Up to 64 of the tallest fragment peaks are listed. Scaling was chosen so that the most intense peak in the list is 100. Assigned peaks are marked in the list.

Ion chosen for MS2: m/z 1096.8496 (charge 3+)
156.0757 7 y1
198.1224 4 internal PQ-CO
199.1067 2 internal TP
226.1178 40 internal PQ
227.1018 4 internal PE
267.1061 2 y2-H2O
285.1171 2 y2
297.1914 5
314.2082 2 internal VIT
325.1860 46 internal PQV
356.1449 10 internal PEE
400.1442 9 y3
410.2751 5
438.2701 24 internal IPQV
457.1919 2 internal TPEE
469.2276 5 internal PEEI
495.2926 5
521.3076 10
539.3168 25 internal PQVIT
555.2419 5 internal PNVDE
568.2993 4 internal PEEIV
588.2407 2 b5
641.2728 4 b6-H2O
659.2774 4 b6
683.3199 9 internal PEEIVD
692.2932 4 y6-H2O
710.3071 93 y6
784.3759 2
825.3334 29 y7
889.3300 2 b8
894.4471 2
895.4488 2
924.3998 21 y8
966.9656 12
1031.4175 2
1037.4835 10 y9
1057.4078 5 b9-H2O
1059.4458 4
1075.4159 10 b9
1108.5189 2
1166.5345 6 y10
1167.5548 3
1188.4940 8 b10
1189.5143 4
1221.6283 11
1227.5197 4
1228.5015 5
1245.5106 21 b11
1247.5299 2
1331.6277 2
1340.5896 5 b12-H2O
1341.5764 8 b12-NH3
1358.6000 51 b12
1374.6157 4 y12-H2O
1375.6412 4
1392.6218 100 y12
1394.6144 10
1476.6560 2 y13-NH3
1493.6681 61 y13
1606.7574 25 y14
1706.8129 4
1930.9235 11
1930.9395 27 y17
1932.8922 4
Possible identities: {"EAMQQADDWLGIPQVITPEEIVDPNVDEH": "99%"}
Modified residues: none
Elemental formula: C143H218N36O51S
Calculated mass: 3287.5292 Da
Share of listed intensity explained: 86%
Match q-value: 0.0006
From protein: Filamin-A (FLNA, P21333)
Protein positions: 227-255
Protein's organism: Homo sapiens
Observed mass: 3287.527 Da

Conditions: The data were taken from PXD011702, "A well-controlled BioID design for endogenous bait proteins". Organism: Homo sapiens. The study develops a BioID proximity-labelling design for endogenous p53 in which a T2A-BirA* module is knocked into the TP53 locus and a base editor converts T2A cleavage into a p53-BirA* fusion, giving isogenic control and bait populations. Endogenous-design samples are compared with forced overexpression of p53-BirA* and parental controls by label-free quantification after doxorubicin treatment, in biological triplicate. Sample details: strain: HCT116; material: cells; treatment: doxorubicin and biotin; dose: doxorubicin 1 µM; biotin 50 µM; time: 24 h; medium: McCoy's 5A with dialyzed FBS; extract: streptavidin enrichment of biotinylated proteins. Proteins were digested with trypsin. The mass spectrometer was Q Exactive. The software merged each recognised isotope cluster into one peak at charge 1.